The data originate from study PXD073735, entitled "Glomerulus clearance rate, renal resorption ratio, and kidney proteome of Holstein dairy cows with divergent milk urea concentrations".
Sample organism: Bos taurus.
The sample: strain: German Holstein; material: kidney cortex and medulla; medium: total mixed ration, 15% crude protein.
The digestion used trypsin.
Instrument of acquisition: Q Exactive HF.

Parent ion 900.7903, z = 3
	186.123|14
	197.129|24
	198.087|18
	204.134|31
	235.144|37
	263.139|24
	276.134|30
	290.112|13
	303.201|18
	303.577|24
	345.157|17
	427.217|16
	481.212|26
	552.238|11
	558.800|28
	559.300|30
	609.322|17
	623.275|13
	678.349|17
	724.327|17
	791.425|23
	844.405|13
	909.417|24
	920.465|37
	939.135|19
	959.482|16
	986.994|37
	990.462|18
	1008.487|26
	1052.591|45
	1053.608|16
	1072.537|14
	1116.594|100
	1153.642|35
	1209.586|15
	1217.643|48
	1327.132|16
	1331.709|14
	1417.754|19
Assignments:
  186.12 y2-H2O
  197.13 PV internal
  204.13 y2
  235.14 a2
  263.14 b2
  276.13 FQ internal
  290.11 W(diox)A internal
  303.20 y3
  427.22 TPVE internal
  481.21 b3
  552.24 b4
  558.80 y10(2+)
  559.30 y10(2+) M+1
  609.32 y11(2+)
  623.28 b5
  678.35 y6
  724.33 b6
  791.43 y7
  909.42 b9
  920.47 y8
  990.46 b10-H2O
  1008.49 b10
  1052.59 y10-CH4SO
  1116.59 y10
  1153.64 y11-CH4SO
  1217.64 y11
  1417.75 y13
Proposed sequence: YVW(diox)AATAGGVFQSITPVEIDM(ox)IVGK
Probability correct: 0.90
Other candidates: none found
Mods: dioxidation on W3 and oxidation on M21
Molecular formula: C123H190N28O38S
Error: -1.0 ppm
Explained intensity: 77%
Backbone bonds with an ion: 15 of 24
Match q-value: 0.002
From protein: Profilin-2 (PFN2, Q09430)
Residues: 30-54
Protein's organism: Bos taurus
Measured neutral mass: 2699.349 Da
Stretches of unproven order: Y1-V2, A7-G9, F11-Q12, S13-I14, P16-V17, D20-I22, G24-K25